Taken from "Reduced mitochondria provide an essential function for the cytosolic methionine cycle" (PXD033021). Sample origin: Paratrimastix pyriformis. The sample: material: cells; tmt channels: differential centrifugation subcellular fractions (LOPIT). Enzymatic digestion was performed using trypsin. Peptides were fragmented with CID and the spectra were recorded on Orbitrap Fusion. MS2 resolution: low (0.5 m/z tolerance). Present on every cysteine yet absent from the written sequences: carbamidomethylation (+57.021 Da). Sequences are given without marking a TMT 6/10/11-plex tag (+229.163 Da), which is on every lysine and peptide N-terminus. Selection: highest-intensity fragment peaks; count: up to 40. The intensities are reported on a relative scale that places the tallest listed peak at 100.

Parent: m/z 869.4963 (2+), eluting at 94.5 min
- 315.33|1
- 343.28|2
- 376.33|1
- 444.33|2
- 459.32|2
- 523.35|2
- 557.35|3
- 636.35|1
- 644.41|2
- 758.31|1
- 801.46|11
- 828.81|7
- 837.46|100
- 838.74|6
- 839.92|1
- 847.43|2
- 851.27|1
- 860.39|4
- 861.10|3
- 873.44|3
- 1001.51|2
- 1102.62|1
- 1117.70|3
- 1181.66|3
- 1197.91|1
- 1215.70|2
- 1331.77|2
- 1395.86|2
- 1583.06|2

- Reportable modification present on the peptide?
  Yes, the peptide has oxidation on M11.

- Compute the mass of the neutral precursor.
  1736.978 Da, found by subtracting 1.00728 from the m/z and multiplying the difference by 2.

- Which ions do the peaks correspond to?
    860.39 parent-H2O++
  1181.66 y9
  557.35 b3
  873.44 b6
  1395.86 y11
  343.28 b1
  444.33 b2
  523.35 y2
  1001.51 b8
  1215.70 b10
  644.41 b4
  376.33 y1
  1102.62 b9
  636.35 y3
  315.33 a1

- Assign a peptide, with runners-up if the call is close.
  ITISNDGATIM[Oxidation]K (99%)

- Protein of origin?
  T-complex protein 1 subunit eta (PAPYR_10108, A0ABQ8U6R9), residues 34 to 45.